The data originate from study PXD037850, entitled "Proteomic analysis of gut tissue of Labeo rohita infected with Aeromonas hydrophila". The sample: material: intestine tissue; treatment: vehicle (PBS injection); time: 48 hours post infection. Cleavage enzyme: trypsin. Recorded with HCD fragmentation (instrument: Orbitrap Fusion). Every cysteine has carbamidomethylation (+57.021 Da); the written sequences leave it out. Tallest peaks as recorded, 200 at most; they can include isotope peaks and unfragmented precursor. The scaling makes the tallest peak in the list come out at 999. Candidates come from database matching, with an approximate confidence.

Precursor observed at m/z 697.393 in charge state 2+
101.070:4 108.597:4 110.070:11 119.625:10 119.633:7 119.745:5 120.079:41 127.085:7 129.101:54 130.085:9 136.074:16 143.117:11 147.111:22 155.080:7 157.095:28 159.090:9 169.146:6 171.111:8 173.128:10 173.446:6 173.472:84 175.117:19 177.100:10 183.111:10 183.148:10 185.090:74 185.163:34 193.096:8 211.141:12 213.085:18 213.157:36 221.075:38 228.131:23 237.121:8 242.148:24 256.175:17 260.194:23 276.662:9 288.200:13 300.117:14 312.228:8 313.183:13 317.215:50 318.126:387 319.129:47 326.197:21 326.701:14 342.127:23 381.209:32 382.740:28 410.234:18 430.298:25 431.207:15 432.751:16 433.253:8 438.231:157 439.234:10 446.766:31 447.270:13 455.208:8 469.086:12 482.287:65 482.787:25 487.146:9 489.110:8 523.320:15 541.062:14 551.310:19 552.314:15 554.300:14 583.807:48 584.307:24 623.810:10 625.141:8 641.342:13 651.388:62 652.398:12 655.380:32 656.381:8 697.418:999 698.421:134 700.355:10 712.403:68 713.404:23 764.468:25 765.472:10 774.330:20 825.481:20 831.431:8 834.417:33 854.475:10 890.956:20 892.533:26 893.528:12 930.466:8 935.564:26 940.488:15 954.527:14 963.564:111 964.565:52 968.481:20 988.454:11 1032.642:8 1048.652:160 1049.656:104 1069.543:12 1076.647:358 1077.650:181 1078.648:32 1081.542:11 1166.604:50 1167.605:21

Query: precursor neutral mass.
With 1.00728 as the proton mass, (m/z − 1.00728) × 2 = 1392.771 Da.

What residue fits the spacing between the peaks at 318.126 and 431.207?
A gap of 113.081 fits leucine or isoleucine (L/I), residue mass 113.084.

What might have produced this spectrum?
- RVPQAVLQALPSD, firm

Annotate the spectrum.
m/z 221.075: y2
m/z 318.126: y3
m/z 431.207: y4
m/z 256.175: b2
m/z 651.388: b6
m/z 326.197: b6^2
m/z 764.468: b7
m/z 382.740: b7^2
m/z 892.533: b8
m/z 446.766: b8^2
m/z 963.564: b9
m/z 482.287: b9^2
m/z 1076.647: b10
m/z 300.117: y3-H2O
m/z 935.564: a9
m/z 1048.652: a10
m/z 143.117: internal-AV-CO
m/z 157.095: internal-PS-CO
m/z 171.111: internal-AV
m/z 183.148: internal-LP-CO
m/z 185.090: internal-PS
m/z 185.163: internal-VL-CO
m/z 211.141: internal-LP
m/z 213.157: internal-VL
m/z 242.148: internal-LQ
m/z 313.183: internal-LQA
m/z 410.234: internal-QALP
m/z 101.070: imm. Q
m/z 319.129: y3 13C
m/z 326.701: b6^2 13C
m/z 447.270: b8^2 13C
m/z 482.787: b9^2 13C
m/z 765.472: b7 13C
m/z 893.528: b8 13C
m/z 964.565: b9 13C
m/z 1049.656: a10 13C
m/z 1077.650: b10 13C
m/z 1078.648: b10 13C2
Probable second peptide in the scan: LNPDELGPQALAR/2 at m/z 697.38, with y1 175.117, b2 228.131, y6 655.380, y7 712.403, y8 825.481, y9 954.527, y11 1166.604